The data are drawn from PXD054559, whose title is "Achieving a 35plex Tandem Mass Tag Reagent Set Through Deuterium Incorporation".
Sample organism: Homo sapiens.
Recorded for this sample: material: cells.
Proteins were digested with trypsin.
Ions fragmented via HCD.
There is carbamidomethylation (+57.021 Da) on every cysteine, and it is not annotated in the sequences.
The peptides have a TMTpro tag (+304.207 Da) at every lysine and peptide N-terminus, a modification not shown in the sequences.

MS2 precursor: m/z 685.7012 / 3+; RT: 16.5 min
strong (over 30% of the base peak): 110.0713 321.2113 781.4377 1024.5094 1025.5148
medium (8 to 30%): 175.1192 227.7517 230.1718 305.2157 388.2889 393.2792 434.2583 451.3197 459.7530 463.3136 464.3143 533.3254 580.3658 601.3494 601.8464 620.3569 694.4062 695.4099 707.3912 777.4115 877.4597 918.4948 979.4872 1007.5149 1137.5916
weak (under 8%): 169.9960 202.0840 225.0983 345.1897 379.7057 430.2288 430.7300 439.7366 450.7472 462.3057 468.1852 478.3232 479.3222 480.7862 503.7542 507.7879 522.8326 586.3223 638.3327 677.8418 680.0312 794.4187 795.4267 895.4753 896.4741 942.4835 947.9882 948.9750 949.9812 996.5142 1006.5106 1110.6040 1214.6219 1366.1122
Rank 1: EVSSSTELHSNEK
Conf.: almost certain
PTMs: only the fixed ones; Monoisotopic mass: 2054.0777 Da; Cleavages seen: 12 of 12; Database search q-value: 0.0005; Taxon: Homo sapiens; Observed mass: 2054.082 Da; Residues the ladder does not order: none
Peak assignments: 110.0713 H immonium, 202.0840 internal SN, 225.0983 internal HS, 305.2157 tag ion, 434.2583 b1+, 450.7472 y5-H2O++, 451.3197 y1+, 459.7530 y5++, 468.1852 internal HSNE, 507.7879 y6-NH3++, 533.3254 b2+, 580.3658 y2+, 620.3569 b3+, 680.0312 parent-NH3+++, 694.4062 y3+, 707.3912 b4+, 781.4377 y4+, 794.4187 b5+, 877.4597 b6-H2O+, 895.4753 b6+, 896.4741 b6+ isotope, 918.4948 y5+, 996.5142 a7+, 1006.5106 b7-H2O+, 1024.5094 b7+, 1025.5148 b7+ isotope, 1137.5916 b8+